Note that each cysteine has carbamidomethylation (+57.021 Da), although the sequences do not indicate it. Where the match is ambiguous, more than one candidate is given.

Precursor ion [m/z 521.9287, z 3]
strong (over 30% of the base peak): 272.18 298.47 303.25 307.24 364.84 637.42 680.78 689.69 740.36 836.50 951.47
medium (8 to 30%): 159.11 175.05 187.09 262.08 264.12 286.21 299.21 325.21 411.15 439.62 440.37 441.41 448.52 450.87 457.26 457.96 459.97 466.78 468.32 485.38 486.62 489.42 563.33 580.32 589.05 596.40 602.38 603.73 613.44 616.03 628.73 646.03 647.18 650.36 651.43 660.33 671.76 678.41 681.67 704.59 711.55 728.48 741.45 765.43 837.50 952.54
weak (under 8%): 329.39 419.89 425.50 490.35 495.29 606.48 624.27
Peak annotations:
175.05,y1+ +R
272.18,y2+ +P
485.38,y4+ +GR
613.44,y5+ +Q
307.24,y5++
728.48,y6+ +D
364.84,y6++
450.87,y8++ +GD
646.03,y11++ +PHR
689.69,y12++ +S
187.09,b2+ +SV
836.50,b8+
951.47,b9+ +D
468.32,y4-NH3+
596.40,y5-NH3+
159.11,a2+
837.50,b8+ M+1
952.54,b9+ M+1
Best candidate: SVSPHRGDDQGRPR
Reliability: very high
PTMs: none | Molecular formula: C62H102N26O22 | Theoretical neutral mass: 1562.7662 Da | Error: -1.2 ppm | Bond coverage: 8 of 13 | Precursor neutral mass: 1562.764 Da

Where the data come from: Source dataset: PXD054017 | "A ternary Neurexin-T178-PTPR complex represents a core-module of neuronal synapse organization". Species in the dataset: Mus musculus and Rattus norvegicus. Experimental condition: material: brain membrane fraction; treatment: affinity purification with anti-NRX1A; method: Orbitrap Elite, CID top10. enzyme=trypsin. Expect fragment mass errors of up to 0.5 m/z.